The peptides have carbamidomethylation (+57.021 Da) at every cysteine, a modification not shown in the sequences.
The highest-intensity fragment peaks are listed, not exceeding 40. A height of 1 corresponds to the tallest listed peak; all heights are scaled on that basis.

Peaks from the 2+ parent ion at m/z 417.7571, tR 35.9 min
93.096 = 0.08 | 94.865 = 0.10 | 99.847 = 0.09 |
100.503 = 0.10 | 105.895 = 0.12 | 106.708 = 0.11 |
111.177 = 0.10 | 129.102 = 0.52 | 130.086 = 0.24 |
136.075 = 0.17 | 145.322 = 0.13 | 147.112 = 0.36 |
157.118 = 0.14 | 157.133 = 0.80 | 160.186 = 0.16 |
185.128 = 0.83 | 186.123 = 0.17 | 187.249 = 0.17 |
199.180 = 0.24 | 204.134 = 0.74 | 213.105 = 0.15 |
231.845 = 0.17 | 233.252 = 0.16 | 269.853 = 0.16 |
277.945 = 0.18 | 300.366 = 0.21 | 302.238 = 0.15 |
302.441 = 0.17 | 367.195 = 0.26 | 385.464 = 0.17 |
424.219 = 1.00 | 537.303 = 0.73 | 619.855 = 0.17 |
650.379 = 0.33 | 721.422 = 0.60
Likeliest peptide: IALLGYGK
ID confidence: almost certain, 99%
Molecular formula: C40H67N9O10
Calculated mass: 833.5011 Da
Matched intensity: 68%
Bonds covered: 7 of 7
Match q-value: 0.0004
Protein match: 4-hydroxy-tetrahydrodipicolinate reductase (dapB, A5FNI0)
Position in protein: 3-10
Organism: Flavobacterium johnsoniae
Observed mass: 833.500 Da
Order not shown by the fragments: none
Fragment assignments:
129.102 → y1-18
130.086 → y1-17
136.075 → imm. Y
147.112 → y1
157.133 → a2
185.128 → b2
186.123 → y2-18
204.134 → y2
367.195 → y3
424.219 → y4
537.303 → y5
650.379 → y6
721.422 → y7

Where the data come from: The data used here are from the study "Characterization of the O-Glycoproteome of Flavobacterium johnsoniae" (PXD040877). The material is from Flavobacterium johnsoniae UW101. Sample details: strain: UW101; extract: SDS-PAGE gel bands, trypsin digest. Enzymatic digestion was performed using trypsin. Acquisition was done on Orbitrap Fusion Lumos.